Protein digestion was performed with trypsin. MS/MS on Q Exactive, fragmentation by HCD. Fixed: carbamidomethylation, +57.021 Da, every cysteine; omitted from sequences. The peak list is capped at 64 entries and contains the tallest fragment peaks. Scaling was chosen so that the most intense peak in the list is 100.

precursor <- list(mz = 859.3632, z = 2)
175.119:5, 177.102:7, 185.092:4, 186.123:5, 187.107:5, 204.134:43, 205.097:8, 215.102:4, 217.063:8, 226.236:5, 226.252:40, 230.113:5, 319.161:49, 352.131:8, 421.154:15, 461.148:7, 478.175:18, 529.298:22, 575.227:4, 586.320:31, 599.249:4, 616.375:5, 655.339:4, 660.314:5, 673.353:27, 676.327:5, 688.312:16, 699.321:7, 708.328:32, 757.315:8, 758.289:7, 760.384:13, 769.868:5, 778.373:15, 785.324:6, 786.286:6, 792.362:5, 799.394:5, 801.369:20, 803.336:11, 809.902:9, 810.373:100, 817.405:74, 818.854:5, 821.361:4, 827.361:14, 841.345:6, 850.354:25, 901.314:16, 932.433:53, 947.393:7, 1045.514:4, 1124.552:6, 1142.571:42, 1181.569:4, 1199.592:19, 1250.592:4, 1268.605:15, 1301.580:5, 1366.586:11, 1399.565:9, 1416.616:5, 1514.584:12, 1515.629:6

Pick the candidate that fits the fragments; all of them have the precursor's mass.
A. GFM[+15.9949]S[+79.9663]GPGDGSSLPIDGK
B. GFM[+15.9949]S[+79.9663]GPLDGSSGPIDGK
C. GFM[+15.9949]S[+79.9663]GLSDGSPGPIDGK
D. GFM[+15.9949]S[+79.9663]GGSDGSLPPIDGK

B, namely GFM[+15.9949]S[+79.9663]GPLDGSSGPIDGK.

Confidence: very strong, 99%
Assignments: y2 = 204.134 | y3 = 319.161 | y5 = 529.298 | y6 = 586.320 | y7 = 673.353 | y8 = 760.384 | y9 = 817.405 | y10 = 932.433 | y11 = 1045.514 | y12 = 1142.571 | y13 = 1199.592 | y14 = 1366.586 | y15(2+) = 757.315 | b2 = 205.097 | b3 = 352.131 | b7 = 786.286 | b8 = 901.314 | b14 = 1399.565 | b15 = 1514.584 | y2-H2O = 186.123 | y2-NH3 = 187.107 | y7-H2O = 655.339 | y9-H2O = 799.394 | y12-H2O = 1124.552 | y13-H2O = 1181.569 | y14-H3PO4 = 1268.605 | y15-H3PO4(2+) = 708.328 | b4-H3PO4 = 421.154 | b5-H3PO4 = 478.175 | b6-H3PO4 = 575.227 | b7-H3PO4 = 688.312 | b8-H3PO4 = 803.336 | b10-H3PO4 = 947.393 | b14-H3PO4 = 1301.580 | b15-H3PO4 = 1416.616 | a2 = 177.102 | a7 = 758.289 | p-H3PO4(2+) = 810.373 | p-CH4SO(2+) = 827.361 | p-H2O(2+) = 850.354